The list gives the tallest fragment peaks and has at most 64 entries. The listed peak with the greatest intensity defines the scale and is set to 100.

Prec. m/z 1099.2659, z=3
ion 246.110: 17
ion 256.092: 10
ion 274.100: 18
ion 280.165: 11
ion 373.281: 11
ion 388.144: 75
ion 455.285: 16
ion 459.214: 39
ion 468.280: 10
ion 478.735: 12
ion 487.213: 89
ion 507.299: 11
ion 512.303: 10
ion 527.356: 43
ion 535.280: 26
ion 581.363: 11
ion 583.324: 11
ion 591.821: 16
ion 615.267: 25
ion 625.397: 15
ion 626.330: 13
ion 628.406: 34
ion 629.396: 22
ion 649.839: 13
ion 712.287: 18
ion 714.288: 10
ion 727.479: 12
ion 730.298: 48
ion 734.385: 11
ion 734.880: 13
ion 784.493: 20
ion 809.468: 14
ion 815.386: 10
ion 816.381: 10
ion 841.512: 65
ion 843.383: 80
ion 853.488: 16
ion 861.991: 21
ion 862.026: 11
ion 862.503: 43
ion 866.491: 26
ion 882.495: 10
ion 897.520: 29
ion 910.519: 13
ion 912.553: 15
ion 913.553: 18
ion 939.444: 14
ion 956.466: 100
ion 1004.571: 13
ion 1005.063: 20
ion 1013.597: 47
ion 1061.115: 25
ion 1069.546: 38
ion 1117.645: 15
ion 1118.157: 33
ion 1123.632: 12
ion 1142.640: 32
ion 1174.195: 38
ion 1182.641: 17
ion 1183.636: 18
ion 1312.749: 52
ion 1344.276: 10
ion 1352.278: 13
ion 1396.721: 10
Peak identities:
ion	m/z
y3	373.281
b2	274.100
b3	388.144
b4	487.213
b5	615.267
b6	730.298
b7	843.383
b8	956.466
b9	1069.546
b10	1182.641
b12	1396.721
b2-18	256.092
b6-18	712.287
b8-17	939.444
a2	246.110
a7	815.386
int(DLLL)	455.285
int(PLSLG)	468.280
int(PLSLGI)	581.363
b10 13C	1183.636
Candidate: (cam)-SENVQDLLLLDVTPLSLGIETAGGVMTVLIK - 0.40

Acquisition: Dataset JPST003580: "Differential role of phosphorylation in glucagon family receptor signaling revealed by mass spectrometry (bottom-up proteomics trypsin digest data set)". Sample: Homo sapiens. Conditions of this sample: strain: FreeStyle 293-F; material: cells; treatment: glucagon (1-29); dose: 1 µM; time: 10 min. Enzyme: trypsin.